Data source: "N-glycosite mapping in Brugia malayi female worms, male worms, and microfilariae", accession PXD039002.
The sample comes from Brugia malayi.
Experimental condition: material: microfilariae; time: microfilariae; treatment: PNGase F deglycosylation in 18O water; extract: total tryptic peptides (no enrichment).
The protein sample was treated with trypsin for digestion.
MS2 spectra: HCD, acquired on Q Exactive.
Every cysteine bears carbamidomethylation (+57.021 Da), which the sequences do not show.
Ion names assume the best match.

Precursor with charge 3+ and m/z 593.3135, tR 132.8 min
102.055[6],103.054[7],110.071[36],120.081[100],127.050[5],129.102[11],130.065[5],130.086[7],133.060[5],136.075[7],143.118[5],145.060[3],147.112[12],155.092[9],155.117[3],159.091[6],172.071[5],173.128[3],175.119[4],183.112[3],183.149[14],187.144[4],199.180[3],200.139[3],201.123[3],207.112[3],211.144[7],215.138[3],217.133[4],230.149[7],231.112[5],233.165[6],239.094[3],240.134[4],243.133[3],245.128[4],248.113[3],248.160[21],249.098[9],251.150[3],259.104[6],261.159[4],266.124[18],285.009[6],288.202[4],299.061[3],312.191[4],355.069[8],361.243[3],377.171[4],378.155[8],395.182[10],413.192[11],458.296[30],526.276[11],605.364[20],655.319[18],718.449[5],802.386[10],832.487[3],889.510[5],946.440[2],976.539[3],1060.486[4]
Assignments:
ion	m/z
y1	147.112
y2	248.160
y3	361.243
y4	458.296
y5	605.364
y6	718.449
y7	832.487
y8	889.510
y9	976.539
b2	266.124
b3	413.192
b4	526.276
b5	655.319
b6	802.386
b8	946.440
b9	1060.486
y1-H2O	129.102
y1-NH3	130.086
y2-H2O	230.149
b2-H2O	248.113
b2-NH3	249.098
b3-H2O	395.182
internal SG-H2O	127.050
internal SG	145.060
internal GN	172.071
internal PI-CO	183.149
internal IT-CO	187.144
internal PI	211.144
internal IT	215.138
internal FP-CO	217.133
internal FL-CO	233.165
internal LE	243.133
internal FP	245.128
internal SGN	259.104
internal FL	261.159
internal PIT	312.191
imm. E	102.055
imm. H	110.071
imm. F	120.081
Best match: HQFLEFSGNIFPITK (secure, 99%)
Formula: C85H124N20O22 | Calculated monoisotopic mass: 1776.9199 Da | Explained intensity: 79% | Precursor neutral mass: 1776.919 Da